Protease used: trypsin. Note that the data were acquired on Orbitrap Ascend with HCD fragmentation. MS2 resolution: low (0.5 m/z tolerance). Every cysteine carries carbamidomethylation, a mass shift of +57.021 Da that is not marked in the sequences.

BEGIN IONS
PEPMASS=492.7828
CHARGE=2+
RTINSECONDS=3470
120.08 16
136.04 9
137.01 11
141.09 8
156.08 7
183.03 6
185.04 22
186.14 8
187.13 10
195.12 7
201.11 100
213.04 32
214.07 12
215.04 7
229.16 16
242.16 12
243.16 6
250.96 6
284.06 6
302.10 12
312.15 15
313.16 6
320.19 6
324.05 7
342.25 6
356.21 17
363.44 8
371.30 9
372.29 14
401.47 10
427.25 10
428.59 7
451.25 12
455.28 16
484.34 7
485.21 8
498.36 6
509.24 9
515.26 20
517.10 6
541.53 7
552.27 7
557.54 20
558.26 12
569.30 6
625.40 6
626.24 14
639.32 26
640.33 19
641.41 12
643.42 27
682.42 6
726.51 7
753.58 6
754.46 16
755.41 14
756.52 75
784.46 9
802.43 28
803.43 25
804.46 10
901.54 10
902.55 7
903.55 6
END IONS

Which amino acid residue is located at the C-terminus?
That is lysine (K).

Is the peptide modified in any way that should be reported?
Yes (a heavy SILAC label on K8).

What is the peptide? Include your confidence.
DILQNVFK(+8.01)
Confidence in the match: secure

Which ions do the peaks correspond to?
302.10: y2, 515.26: y4, 643.42: y5, 756.52: y6, 229.16: b2, 342.25: b3, 498.36: y4-NH3, 625.40: y5-H2O, 201.11: a2, 120.08: Imm-F

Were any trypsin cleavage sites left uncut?
No.

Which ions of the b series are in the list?
b2 and b3.

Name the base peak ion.
The peak at m/z 201.11 comes from a2, that is, the first 2 residues (DI), charge 1+, minus CO.